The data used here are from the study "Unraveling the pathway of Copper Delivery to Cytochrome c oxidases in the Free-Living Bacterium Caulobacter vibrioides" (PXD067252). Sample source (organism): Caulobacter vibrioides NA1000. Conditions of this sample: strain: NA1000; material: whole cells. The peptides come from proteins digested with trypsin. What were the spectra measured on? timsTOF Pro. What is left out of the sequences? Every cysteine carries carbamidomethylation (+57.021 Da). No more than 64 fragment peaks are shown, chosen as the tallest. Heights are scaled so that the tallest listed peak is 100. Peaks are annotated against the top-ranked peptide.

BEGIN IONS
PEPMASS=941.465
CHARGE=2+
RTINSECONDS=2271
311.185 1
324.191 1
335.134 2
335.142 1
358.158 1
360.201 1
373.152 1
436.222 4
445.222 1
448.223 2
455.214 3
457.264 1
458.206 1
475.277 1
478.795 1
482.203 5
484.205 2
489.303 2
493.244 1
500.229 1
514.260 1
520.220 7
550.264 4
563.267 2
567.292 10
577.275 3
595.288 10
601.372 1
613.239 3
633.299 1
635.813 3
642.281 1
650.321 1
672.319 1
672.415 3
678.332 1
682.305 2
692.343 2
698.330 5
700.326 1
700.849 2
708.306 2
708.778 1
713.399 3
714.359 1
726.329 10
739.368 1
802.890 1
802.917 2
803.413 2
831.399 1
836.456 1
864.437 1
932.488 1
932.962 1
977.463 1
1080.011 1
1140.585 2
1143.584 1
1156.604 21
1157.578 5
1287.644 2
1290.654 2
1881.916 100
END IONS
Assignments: 1881.916 precursor | 1156.604 y10 | 595.288 b6 | 567.292 a6 | 726.329 b7 | 482.203 b5 | 698.330 a7 | 672.415 y6 | 577.275 b6-H2O | 635.813 y11-NH3 2+ | 335.134 b4 | 692.343 y12-NH3 2+ | 1287.644 y11 | 803.413 y14 2+ isotope | 708.306 b7-H2O | 802.917 y14 2+ | 601.372 y5 | 932.962 precursor-NH3 2+
Likeliest peptide: GGYGFLMPEEEALANRK
Chance of being right: 0.90
Chemical formula: C83H128N22O26S; Calculated mass: 1880.9091 Da; Explained intensity: 69%; From protein: DNA topoisomerase 4 subunit A (parC, O54478); Neutral mass: 1880.915 Da; Residues whose order the peaks leave open: G1-Y3, P8-E11, L13-K17